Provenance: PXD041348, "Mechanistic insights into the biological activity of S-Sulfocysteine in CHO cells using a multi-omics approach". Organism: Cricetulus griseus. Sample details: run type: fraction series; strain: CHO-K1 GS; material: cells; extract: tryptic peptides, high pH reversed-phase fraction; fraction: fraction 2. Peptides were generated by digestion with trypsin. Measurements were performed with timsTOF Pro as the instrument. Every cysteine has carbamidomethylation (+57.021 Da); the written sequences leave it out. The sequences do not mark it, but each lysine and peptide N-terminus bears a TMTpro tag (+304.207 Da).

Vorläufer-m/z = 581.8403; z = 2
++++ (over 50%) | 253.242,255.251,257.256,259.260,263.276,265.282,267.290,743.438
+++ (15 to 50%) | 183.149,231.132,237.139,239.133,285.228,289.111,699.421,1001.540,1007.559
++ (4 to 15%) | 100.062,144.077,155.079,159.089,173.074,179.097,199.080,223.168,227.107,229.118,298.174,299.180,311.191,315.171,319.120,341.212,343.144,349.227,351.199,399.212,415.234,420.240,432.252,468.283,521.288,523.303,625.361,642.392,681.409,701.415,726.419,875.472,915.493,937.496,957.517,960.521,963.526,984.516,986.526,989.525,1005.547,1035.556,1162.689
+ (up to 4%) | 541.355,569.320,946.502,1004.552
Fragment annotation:
mz,ion
415.234,y4-NH3
420.240,b1
432.252,y4
521.288,b2
625.361,y6-NH3
642.392,y6
726.419,y7-NH3
743.438,y7
875.472,b6
Best candidate: DTPLSGIR
Certainty: fairly high, 90%
Alternatives: none close
Modified residues: only the fixed ones | Formula: C44[13C]7H88N12[15N]2O16 | Precursor error: -1.5 ppm | Intensity explained: 11% | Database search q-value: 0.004 | Protein's organism: Cricetulus griseus | Neutral mass: 1161.666 Da | Residues the ladder does not order: P3-L4, S5-G6, I7-R8